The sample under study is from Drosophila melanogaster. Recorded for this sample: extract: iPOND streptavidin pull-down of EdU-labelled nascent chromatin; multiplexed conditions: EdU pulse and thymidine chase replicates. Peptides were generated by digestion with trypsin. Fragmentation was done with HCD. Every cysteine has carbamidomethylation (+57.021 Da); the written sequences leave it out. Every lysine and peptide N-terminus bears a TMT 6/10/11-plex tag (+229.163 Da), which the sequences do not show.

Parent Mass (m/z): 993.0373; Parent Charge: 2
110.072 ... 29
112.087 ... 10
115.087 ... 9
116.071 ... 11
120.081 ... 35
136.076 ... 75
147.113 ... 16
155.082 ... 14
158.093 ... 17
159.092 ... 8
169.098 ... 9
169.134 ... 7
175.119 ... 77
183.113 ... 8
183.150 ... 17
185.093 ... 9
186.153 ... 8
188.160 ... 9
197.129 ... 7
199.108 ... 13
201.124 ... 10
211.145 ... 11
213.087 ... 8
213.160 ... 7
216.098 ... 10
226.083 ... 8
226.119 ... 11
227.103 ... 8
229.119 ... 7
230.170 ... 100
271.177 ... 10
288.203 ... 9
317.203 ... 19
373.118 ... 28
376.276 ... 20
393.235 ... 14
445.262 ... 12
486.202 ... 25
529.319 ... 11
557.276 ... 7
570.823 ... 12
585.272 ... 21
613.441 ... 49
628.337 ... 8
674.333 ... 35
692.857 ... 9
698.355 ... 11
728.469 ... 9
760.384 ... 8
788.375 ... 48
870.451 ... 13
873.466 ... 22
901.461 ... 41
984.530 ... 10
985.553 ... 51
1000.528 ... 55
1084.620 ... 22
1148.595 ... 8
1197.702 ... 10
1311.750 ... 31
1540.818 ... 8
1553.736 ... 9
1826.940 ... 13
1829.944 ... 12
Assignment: SQNDNIVPCDLVILR (confidence 99%)
Precursor mass error: -0.7 ppm
Explained intensity: 63%
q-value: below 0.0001
Neutral mass: 1984.060 Da
Order not shown by the fragments: N3-D4, P8-C9, L11-I13
Ions assigned: 175.119 (y1) | 288.203 (y2) | 613.441 (y5) | 728.469 (y6) | 985.553 (y8) | 1084.620 (y9) | 1197.702 (y10) | 1311.750 (y11) | 1540.818 (y13) | 317.203 (b1) | 445.262 (b2) | 674.333 (b4) | 788.375 (b5) | 901.461 (b6) | 1000.528 (b7) | 158.093 (y1-NH3) | 271.177 (y2-NH3) | 760.384 (a5) | 873.466 (a6) | 984.530 (p-NH3 2+) | 169.134 (int. VP-CO) | 197.129 (int. VP) | 201.124 (int. DL-CO) | 213.160 (int. IV) | 229.119 (int. DL) | 373.118 (int. PCD) | 486.202 (int. PCDL) | 585.272 (int. PCDLV) | 698.355 (int. PCDLVI) | 112.087 (imm R-NH3) | 230.170 (intact tag)